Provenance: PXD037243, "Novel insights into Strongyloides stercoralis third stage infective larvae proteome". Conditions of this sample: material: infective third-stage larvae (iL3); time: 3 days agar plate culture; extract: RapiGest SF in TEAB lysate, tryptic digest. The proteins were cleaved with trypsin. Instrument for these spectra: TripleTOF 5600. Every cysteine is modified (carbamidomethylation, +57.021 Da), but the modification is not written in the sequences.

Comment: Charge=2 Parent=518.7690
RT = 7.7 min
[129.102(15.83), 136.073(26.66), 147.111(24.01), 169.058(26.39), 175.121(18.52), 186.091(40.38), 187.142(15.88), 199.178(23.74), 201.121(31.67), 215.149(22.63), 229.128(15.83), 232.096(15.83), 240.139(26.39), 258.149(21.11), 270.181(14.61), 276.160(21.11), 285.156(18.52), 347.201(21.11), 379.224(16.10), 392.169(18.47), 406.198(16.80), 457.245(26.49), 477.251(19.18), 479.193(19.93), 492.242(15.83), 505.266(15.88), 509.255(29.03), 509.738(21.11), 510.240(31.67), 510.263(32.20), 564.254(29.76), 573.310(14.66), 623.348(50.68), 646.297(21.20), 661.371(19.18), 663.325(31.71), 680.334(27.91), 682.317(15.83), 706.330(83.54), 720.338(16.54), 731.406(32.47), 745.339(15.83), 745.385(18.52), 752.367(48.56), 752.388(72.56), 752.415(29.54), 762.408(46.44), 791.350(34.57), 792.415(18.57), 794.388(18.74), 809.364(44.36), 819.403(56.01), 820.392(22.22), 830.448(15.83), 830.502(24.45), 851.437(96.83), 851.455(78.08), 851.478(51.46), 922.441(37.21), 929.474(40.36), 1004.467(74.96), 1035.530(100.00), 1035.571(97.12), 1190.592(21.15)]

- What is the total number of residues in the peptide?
  9 amino acid residues.

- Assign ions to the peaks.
  147.11	y1
276.16	y2
347.20	y3
510.26	y4
623.35	y5
752.39	y6
851.46	y7
186.09	b2
285.16	b3
129.10	y1-H2O
258.15	y2-H2O
492.24	y4-H2O
169.06	b2-NH3

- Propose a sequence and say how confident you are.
  GQVELYAEK
Conf.: 99%

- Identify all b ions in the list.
  b2 and b3.

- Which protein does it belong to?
  RRM domain-containing protein (A0AAF5DDS1), residues 991 to 999; the same sequence is also encoded elsewhere (other genes: 2).

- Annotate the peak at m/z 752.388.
  m/z 752.388: y6, the last 6 residues (ELYAEK), charge 1+.